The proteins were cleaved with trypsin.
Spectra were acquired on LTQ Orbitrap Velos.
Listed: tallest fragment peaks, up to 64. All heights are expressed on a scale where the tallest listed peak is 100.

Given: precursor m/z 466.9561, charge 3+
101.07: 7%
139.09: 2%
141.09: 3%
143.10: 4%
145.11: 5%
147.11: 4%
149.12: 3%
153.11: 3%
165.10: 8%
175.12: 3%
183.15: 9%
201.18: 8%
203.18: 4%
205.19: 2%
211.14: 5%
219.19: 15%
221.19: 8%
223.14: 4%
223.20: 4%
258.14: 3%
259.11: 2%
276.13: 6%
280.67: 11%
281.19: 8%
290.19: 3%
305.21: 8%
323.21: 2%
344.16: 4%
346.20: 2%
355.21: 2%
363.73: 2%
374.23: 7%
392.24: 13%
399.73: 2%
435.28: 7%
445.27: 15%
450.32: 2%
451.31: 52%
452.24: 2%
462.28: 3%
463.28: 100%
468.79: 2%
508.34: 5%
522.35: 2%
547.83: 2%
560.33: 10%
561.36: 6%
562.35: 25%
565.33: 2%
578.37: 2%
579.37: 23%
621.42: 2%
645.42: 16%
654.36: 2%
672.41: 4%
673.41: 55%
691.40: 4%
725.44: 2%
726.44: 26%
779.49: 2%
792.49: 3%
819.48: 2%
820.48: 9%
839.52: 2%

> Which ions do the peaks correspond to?
y1 +K(itraq8) = 451.31; y2 +Q = 579.37; y2 2+ = 290.19; y3 +F = 726.44; y3 2+ = 363.73; y4 +I = 839.52; y5 2+ +P = 468.79; b1 +(itraq8)-S = 392.24; b2 +A = 463.28; b3 +P = 560.33; b4 +I = 673.41; b5 +F = 820.48; y2-H2O = 561.36; y2-NH3 = 562.35; y3-NH3 2+ = 355.21; b2-H2O = 445.27; a2 = 435.28; a4 = 645.42; a5 = 792.49; int PI-CO = 183.15; int PI = 211.14; int FQ = 276.13; imm(Q) = 101.07; tag ion = 305.21

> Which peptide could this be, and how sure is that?
(itraq8)-SAPIFQK(itraq8) (very high, 99%)

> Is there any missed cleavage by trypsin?
There are none.

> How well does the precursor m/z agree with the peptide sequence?
The calculated value is m/z 466.9570, and the resulting error is -2.0 ppm.

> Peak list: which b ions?
b1, b2, b3, b4 and b5.